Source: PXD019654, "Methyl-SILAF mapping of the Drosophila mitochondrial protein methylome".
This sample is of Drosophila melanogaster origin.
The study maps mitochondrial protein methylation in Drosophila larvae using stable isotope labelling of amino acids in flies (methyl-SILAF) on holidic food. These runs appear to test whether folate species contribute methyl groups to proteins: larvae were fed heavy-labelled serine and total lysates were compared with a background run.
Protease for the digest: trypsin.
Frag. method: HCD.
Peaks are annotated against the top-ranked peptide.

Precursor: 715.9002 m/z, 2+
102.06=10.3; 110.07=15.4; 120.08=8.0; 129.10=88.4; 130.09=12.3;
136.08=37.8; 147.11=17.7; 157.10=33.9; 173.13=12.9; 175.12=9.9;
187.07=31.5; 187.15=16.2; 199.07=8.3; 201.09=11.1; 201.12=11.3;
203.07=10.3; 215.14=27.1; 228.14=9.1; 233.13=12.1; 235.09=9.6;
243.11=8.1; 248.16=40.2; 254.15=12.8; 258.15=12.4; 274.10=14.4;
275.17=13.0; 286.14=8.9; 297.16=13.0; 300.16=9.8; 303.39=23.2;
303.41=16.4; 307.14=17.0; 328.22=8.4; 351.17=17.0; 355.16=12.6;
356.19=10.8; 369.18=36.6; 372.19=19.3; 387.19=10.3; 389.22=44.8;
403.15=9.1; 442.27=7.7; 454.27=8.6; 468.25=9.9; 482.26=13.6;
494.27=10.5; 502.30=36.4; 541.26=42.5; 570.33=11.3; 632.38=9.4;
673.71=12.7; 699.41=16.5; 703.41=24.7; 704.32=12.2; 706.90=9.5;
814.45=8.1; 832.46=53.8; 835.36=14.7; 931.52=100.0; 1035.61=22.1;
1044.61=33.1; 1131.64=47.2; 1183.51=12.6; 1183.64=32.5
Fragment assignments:
- y1 +K, 147.11
- y2 +T, 248.16
- y5 +LRD, 632.38
- y6 +A, 703.41
- y7 +E, 832.46
- y8 +V, 931.52
- y9 +I, 1044.61
- y10 +S, 1131.64
- b2 +EG, 187.07
- b3 +I, 300.16
- b4 +S, 387.19
- b11, 1183.64
- y1-H2O, 129.10
- y1-NH3, 130.09
- y7-H2O, 814.45
- b4-H2O, 369.18
- b5-H2O, 482.26
- a1, 102.06
- prec-H2O^2, 706.90
- int GIS, 258.15
Peptide: EGISIVEALRDTK
How sure: 0.99
Monoisotopic mass: 1429.7777 Da | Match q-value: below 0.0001 | Protein's organism: Drosophila melanogaster | Residues whose order the peaks leave open: E1-G2, L9-D11
Further peaks fit a co-eluting peptide: GVESPYC(cam)GIANYMYPHC(cam)K (3+, m/z 715.98): b2 157.10, b3 286.14, y2 307.14, y4 541.26, y5 704.32, y6 835.36, y9 1183.51